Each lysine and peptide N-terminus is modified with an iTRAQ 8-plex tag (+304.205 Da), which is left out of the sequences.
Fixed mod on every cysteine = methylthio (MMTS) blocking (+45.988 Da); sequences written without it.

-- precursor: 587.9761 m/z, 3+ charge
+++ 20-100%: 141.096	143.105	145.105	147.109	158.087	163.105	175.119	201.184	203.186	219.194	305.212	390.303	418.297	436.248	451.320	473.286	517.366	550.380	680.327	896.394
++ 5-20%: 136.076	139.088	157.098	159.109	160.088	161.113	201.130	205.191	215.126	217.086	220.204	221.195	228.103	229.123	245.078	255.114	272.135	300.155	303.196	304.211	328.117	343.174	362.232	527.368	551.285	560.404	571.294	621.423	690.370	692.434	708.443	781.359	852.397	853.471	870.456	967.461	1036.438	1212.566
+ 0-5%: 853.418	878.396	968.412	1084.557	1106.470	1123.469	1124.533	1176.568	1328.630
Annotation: y1 at 451.32, y2 at 550.38, y3 at 621.42, y4 at 708.44, b1 at 436.25, b2 at 551.29, b3 at 680.33, b4 at 781.36, b5 at 896.39, b5-H2O at 878.40, b7-H2O at 1036.44, b8-H2O at 1123.47, whole tag at 305.21
Candidate: MDETDASSAVK
Estimated probability: 0.99
Modifications: only the fixed ones
Chemical formula: C59[13C]14H124N18[15N]2O27S
Precursor error: -0.6 ppm
Bond coverage: 9 of 10
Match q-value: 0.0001
Observed mass: 1760.906 Da
Residues whose order the peaks leave open: A6-S7

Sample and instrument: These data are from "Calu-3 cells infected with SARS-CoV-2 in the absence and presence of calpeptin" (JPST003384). The sample was sourced from Homo sapiens. The sample: strain: Calu-3; material: cells. The protein sample was treated with trypsin for digestion. Measured on TripleTOF 5600.